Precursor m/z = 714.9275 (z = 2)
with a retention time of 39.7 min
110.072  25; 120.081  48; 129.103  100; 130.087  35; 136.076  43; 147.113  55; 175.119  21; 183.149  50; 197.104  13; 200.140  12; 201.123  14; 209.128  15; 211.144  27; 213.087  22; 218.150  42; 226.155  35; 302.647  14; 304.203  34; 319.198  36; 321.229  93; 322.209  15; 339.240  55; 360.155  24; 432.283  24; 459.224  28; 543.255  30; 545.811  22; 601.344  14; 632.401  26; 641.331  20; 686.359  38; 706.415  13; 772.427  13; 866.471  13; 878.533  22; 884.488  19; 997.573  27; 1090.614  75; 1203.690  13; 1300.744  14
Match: KPLPDFVSILTAK, probability 99%
Formula: C68H113N15O18
Monoisotopic mass: 1427.8388 Da
Intensity explained: 79%
Backbone bonds with an ion: 10 of 12
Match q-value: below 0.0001
Taxon: Echinococcus multilocularis
Neutral mass: 1427.840 Da
Fragment annotation:
120.081	F immonium
129.103	y_1-H2O
130.087	y_1-NH3
147.113	y_1
183.149	int PL-CO
200.140	y_2-H2O
201.123	y_2-NH3
209.128	b_2-NH3
211.144	int PL
213.087	int PD
218.150	y_2
226.155	b_2
319.198	y_3
321.229	b_3-H2O
322.209	b_3-NH3
339.240	b_3
360.155	int PDF
432.283	y_4
459.224	int PDFV
545.811	y_10 2+
632.401	y_6
706.415	parent-NH3 2+
866.471	b_8-H2O
878.533	y_8
884.488	b_8
997.573	b_9
1090.614	y_10
1203.690	y_11
1300.744	y_12

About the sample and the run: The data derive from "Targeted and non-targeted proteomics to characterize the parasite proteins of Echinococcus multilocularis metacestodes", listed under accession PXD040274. Sample from Echinococcus multilocularis. The sample: material: metacestode vesicle tissue; method: nanoLC C18, Q Exactive, data-dependent label-free. Proteins were proteolysed with trypsin. Frag. method: HCD.